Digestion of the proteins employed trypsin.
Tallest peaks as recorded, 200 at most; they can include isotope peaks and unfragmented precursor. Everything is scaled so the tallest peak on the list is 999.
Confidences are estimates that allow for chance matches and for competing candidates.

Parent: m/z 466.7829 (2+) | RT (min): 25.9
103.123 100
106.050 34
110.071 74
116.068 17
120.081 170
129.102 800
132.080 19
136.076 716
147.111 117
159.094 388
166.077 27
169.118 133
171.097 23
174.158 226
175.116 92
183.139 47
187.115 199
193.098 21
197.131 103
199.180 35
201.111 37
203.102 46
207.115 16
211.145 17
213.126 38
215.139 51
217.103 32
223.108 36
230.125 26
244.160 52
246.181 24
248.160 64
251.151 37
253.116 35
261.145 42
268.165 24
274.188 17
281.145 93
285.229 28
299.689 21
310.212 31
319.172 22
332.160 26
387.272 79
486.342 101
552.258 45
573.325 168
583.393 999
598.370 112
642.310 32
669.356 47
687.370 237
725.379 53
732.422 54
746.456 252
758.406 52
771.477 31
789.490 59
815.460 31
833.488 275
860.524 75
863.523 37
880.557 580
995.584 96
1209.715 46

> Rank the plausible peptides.
VSYPVLVR, probability 0.99

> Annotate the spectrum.
136.076 [immonium Y], 175.116 [y1], 274.188 [y2], 310.212 [internal-PVL], 332.160 [b3-H2O], 387.272 [y3], 486.342 [y4], 583.393 [y5], 746.456 [y6], 833.488 [y7]

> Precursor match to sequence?
Computed m/z 466.7818, giving +2.3 ppm error.